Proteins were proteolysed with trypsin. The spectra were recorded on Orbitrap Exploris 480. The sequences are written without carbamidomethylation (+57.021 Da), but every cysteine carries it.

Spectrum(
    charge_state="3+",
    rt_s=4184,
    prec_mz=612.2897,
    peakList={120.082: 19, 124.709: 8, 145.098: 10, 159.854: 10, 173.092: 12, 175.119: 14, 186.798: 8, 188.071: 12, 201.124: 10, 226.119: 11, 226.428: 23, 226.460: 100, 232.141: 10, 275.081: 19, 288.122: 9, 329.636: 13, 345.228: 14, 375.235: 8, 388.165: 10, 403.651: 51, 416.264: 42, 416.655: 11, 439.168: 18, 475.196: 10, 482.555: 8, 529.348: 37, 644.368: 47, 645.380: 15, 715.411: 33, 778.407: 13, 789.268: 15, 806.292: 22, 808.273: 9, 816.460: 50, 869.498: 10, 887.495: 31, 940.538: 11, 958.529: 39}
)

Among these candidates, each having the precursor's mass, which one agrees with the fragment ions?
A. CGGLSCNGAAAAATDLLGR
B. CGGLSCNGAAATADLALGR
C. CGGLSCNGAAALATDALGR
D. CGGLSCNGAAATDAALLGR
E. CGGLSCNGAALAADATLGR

Option B. Tally of matched b and y ions: 10 for A, 14 for B, 11 for C, 12 for D and 9 for E.

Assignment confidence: high
Peaks accounted for:
mz,ion
175.119,y1
232.141,y2
345.228,y3
416.264,y4
529.348,y5
644.368,y6
715.411,y7
816.460,y8
887.495,y9
958.529,y10
275.081,b3
388.165,b4
475.196,b5
806.292,b8
869.498,y9-H2O
789.268,b8-NH3
145.098,AT-CO internal
173.092,AT internal
201.124,LS internal
288.122,TAD internal